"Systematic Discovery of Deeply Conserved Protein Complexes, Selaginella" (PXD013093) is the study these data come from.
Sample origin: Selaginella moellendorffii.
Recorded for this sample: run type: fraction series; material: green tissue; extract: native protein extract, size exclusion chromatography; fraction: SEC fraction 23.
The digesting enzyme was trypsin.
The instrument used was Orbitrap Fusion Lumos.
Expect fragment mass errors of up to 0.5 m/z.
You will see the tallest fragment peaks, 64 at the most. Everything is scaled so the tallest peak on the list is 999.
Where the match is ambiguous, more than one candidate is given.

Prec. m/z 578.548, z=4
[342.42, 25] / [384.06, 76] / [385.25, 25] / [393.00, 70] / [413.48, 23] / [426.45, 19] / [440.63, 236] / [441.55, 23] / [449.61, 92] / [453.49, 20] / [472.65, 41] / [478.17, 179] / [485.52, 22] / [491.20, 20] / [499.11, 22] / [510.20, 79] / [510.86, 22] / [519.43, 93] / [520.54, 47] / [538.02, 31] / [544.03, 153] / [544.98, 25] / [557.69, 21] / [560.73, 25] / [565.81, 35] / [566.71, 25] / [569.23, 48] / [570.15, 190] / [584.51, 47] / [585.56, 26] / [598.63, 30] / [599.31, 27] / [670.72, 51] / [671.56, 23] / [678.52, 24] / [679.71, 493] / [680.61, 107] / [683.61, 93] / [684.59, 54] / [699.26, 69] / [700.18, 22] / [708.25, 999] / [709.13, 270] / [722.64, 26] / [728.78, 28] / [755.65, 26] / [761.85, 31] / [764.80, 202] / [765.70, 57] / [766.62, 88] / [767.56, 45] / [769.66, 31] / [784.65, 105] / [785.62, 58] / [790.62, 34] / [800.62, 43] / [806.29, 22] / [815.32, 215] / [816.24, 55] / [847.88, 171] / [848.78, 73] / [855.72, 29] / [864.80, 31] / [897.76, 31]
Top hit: KGEVAVVTIGPEHGFGDVDTQR (confidence 99%)
Molecular formula: C100H159N29O34
Calculated monoisotopic mass: 2310.1604 Da
Explained intensity: 57%
Bonds covered: 8 of 21
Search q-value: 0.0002
What each peak is:
[342.42, 25] n/a / [384.06, 76] n/a / [385.25, 25] n/a / [393.00, 70] n/a / [413.48, 23] n/a / [426.45, 19] n/a / [440.63, 236] n/a / [441.55, 23] n/a / [449.61, 92] b9++ / [453.49, 20] n/a / [472.65, 41] n/a / [478.17, 179] b10++ / [485.52, 22] b5+ / [491.20, 20] n/a / [499.11, 22] n/a / [510.20, 79] n/a / [510.86, 22] n/a / [519.43, 93] y4+ / [520.54, 47] n/a / [538.02, 31] n/a / [544.03, 153] y15+++ / [544.98, 25] n/a / [557.69, 21] n/a / [560.73, 25] n/a / [565.81, 35] n/a / [566.71, 25] n/a / [569.23, 48] n/a / [570.15, 190] n/a / [584.51, 47] b6+ / [585.56, 26] n/a / [598.63, 30] n/a / [599.31, 27] n/a / [670.72, 51] n/a / [671.56, 23] n/a / [678.52, 24] n/a / [679.71, 493] y12++ / [680.61, 107] n/a / [683.61, 93] b7+ / [684.59, 54] b7+ 13C / [699.26, 69] n/a / [700.18, 22] n/a / [708.25, 999] y13++ / [709.13, 270] n/a / [722.64, 26] n/a / [728.78, 28] n/a / [755.65, 26] n/a / [761.85, 31] n/a / [764.80, 202] y14++ / [765.70, 57] n/a / [766.62, 88] b8-H2O+ / [767.56, 45] n/a / [769.66, 31] n/a / [784.65, 105] b8+ / [785.62, 58] b8+ 13C / [790.62, 34] n/a / [800.62, 43] n/a / [806.29, 22] n/a / [815.32, 215] y15++ / [816.24, 55] n/a / [847.88, 171] b17++ / [848.78, 73] n/a / [855.72, 29] n/a / [864.80, 31] n/a / [897.76, 31] b9+